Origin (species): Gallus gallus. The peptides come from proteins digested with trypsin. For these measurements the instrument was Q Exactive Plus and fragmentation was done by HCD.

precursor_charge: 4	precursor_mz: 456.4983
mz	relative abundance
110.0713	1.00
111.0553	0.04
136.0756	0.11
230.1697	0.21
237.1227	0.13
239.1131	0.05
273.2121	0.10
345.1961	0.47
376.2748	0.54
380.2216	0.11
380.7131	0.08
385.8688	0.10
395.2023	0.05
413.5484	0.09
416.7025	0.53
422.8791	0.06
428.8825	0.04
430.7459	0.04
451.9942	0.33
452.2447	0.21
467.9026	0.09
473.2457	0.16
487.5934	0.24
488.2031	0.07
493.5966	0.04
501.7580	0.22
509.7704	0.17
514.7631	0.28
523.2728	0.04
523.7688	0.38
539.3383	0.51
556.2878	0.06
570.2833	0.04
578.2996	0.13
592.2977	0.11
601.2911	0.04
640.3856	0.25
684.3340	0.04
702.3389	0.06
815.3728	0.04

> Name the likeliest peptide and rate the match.
(+229.16)-DSREDITHTYK(+229.16)
Estimated confidence: 99%

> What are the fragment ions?
Imm-H at 110.0713, y1 at 376.2748, b5^2+ at 416.7025, y2 at 539.3383, b1 at 345.1961, b7^2+ at 523.7688, parent-H2O^4+ at 451.9942, b7-H2O^2+ at 514.7631, y3 at 640.3856, parent-NH3^4+ at 452.2447, cleaved tag at 230.1697, b6^2+ at 473.2457, Imm-Y at 136.0756, y4-H2O^2+ at 380.2216, b8^2+ at 592.2977, y4-NH3^2+ at 380.7131, b8^3+ at 395.2023, TH internal at 239.1131, b9^3+ at 428.8825, y5-H2O^2+ at 430.7459, b5-NH3 at 815.3728, y10^3+ at 493.5966

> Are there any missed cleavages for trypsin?
1 altogether: after R3.

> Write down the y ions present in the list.
y1, y2, y3 and y10.

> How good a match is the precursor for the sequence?
Calculation gives m/z 456.4979, hence an error of +0.8 ppm.

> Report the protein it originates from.
Protein-glutamine gamma-glutamyltransferase 2 (TGM2, Q01841), residues 434 to 444; the same sequence is also encoded elsewhere (other genes: 1).